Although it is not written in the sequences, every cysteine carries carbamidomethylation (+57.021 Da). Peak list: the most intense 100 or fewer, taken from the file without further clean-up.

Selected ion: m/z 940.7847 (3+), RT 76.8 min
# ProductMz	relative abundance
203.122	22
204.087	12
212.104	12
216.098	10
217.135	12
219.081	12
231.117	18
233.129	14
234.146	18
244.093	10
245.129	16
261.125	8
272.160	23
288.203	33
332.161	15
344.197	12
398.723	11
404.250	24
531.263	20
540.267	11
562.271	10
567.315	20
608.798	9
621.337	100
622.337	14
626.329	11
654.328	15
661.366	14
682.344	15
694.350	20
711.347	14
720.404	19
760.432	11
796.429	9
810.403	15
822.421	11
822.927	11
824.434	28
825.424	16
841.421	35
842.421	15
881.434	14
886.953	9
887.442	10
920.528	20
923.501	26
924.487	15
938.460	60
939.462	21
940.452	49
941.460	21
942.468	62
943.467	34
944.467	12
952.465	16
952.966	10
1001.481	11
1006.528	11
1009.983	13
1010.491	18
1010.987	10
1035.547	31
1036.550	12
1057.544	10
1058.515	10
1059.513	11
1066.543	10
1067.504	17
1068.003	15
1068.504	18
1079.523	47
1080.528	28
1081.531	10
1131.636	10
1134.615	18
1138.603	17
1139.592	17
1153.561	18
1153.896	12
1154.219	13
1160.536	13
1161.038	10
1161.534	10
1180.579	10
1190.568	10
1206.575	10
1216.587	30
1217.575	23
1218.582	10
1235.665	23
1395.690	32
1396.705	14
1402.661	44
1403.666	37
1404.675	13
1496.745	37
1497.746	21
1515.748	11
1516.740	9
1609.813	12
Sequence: GIVTNW(ox)DDMEKIWHHTFYNELR
Reliability: highly likely
Other candidates: none in contention
Elemental formula: C128H182N34O37S
Calculated mass: 2819.3126 Da
Precursor error: +7.0 ppm
Matched intensity: 34%
Bond coverage: 13 of 21
Termini: one end was not made by the enzyme
Stretches of unproven order: G1-W6, Y18-E20, L21-R22
Annotated peaks: 288.20 is y2, 531.26 is y8-H2O++, 540.27 is y8++, 608.80 is y9++, 694.35 is y5, 822.42 is y12++, 822.93 is y12++ isotope, 841.42 is y6, 842.42 is y6 isotope, 886.95 is y13++, 942.47 is y7, 943.47 is y7 isotope, 944.47 is y7 2nd isotope, 952.47 is y14++, 952.97 is y14++ isotope, 1001.48 is y15-NH3++, 1009.98 is y15++, 1010.49 is y15++ isotope, 1010.99 is y15++ 2nd isotope, 1067.50 is y16++, 1068.00 is y16++ isotope, 1068.50 is y16++ 2nd isotope, 1079.52 is y8, 1080.53 is y8 isotope, 1081.53 is y8 2nd isotope, 1216.59 is y9, 1402.66 is y10, 1403.67 is y10 isotope, 1404.68 is y10 2nd isotope, 1515.75 is y11, 1516.74 is y11 isotope

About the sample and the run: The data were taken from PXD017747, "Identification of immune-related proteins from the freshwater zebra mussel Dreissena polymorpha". Material from Dreissena polymorpha was analysed. Peptides were produced with trypsin as the protease. Instrument of acquisition: Q Exactive HF.